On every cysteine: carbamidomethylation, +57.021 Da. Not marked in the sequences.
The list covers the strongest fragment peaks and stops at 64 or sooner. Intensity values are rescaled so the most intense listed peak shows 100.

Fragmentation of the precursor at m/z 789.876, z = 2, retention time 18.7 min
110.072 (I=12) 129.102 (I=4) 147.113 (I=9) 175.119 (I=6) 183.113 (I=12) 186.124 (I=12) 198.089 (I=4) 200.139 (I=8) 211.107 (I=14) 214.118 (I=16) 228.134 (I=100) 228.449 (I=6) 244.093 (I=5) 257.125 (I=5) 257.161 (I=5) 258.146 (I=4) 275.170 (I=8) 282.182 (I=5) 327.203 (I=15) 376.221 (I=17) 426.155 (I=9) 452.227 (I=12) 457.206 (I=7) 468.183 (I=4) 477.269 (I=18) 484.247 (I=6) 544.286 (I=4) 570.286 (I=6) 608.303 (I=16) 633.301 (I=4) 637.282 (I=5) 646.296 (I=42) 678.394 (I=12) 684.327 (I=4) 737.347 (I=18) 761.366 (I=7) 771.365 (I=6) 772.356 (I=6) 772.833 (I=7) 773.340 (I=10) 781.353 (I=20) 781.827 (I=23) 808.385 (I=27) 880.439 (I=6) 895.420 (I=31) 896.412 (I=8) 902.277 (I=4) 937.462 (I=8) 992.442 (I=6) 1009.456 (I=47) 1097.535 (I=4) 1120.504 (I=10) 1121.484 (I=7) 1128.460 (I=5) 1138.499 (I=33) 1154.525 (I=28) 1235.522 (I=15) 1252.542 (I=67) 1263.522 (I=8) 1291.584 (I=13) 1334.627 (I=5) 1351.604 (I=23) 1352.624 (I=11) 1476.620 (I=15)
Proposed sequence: LNVNENSAEMTTQK (confidence 0.99)
Modified residues: none
Formula: C63H107N19O26S
Calculated monoisotopic mass: 1577.7355 Da
Cleavages seen: 12 of 13
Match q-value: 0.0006
Taxon: Rattus norvegicus
Residues the ladder does not order: L1-N2
Ion assignments:
110.072 (I=12) [?] 129.102 (I=4) [y(1)-H2O] 147.113 (I=9) [y(1)] 175.119 (I=6) [?] 183.113 (I=12) [?] 186.124 (I=12) [NV-CO internal] 198.089 (I=4) [?] 200.139 (I=8) [a(2)] 211.107 (I=14) [b(2)-NH3] 214.118 (I=16) [NV internal] 228.134 (I=100) [b(2)] 228.449 (I=6) [?] 244.093 (I=5) [NE internal] 257.125 (I=5) [?] 257.161 (I=5) [y(2)-H2O] 258.146 (I=4) [y(2)-NH3] 275.170 (I=8) [y(2)] 282.182 (I=5) [?] 327.203 (I=15) [b(3)] 376.221 (I=17) [y(3)] 426.155 (I=9) [?] 452.227 (I=12) [?] 457.206 (I=7) [NVNE internal] 468.183 (I=4) [?] 477.269 (I=18) [y(4)] 484.247 (I=6) [?] 544.286 (I=4) [?] 570.286 (I=6) [b(5)] 608.303 (I=16) [y(5)] 633.301 (I=4) [?] 637.282 (I=5) [?] 646.296 (I=42) [?] 678.394 (I=12) [?] 684.327 (I=4) [b(6)] 737.347 (I=18) [y(6)] 761.366 (I=7) [?] 771.365 (I=6) [b(7)] 772.356 (I=6) [?] 772.833 (I=7) [?] 773.340 (I=10) [?] 781.353 (I=20) [precursor-NH3++] 781.827 (I=23) [?] 808.385 (I=27) [y(7)] 880.439 (I=6) [?] 895.420 (I=31) [y(8)] 896.412 (I=8) [?] 902.277 (I=4) [?] 937.462 (I=8) [?] 992.442 (I=6) [y(9)-NH3] 1009.456 (I=47) [y(9)] 1097.535 (I=4) [?] 1120.504 (I=10) [y(10)-H2O] 1121.484 (I=7) [y(10)-NH3] 1128.460 (I=5) [?] 1138.499 (I=33) [y(10)] 1154.525 (I=28) [?] 1235.522 (I=15) [y(11)-NH3] 1252.542 (I=67) [y(11)] 1263.522 (I=8) [?] 1291.584 (I=13) [?] 1334.627 (I=5) [?] 1351.604 (I=23) [y(12)] 1352.624 (I=11) [?] 1476.620 (I=15) [?]

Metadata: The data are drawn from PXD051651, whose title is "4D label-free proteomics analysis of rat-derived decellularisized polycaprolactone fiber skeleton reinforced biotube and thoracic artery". Taxon: Rattus norvegicus. Sample details: material: decellularized polycaprolactone fiber reinforced biotube. Protein cleavage by trypsin. The mass spectrometer used was Orbitrap Fusion, with HCD as the fragmentation method.